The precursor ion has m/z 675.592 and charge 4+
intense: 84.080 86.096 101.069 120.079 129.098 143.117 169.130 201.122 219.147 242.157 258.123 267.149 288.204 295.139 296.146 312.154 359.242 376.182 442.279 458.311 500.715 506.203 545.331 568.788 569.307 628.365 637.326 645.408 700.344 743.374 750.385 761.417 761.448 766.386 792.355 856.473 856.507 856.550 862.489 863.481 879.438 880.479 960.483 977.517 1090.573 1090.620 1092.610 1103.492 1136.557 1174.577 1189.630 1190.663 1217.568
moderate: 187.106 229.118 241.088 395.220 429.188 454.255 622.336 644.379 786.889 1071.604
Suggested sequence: AVAFQDC[+57.0215]PVDLFFVLDTSESVALR
Certainty: 90%
Elemental formula: C122H187N29O38S; Calculated monoisotopic mass: 2698.3313 Da; Cleavages seen: 8 of 23; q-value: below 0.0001; Source protein: Collagen alpha-1(VI) chain (COL6A1, P12109); Precursor neutral mass: 2698.339 Da; Stretches of unproven order: A1-D10, L11-F13, L15-T17, S18-E19, L23-R24
Peak annotations:
86.096,imm. L/I
120.079,imm. F
143.117,a2
288.204,y2
312.154,int PVD
359.242,y3
458.311,y4
545.331,y5
761.417,y7
1090.573,y10
1103.492,b10
1189.630,y11

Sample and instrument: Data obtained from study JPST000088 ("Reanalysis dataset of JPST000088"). The biological source of the sample is Homo sapiens. Human dermal fibroblast proteome digested, analysed without prefractionation on a two-meter-long monolithic silica C18 capillary column coupled to a TripleTOF 5600; searched with ProteinPilot, X!Tandem and Comet at 1% FDR. Enzymatic digestion was performed using trypsin. Spectra from TripleTOF 5600.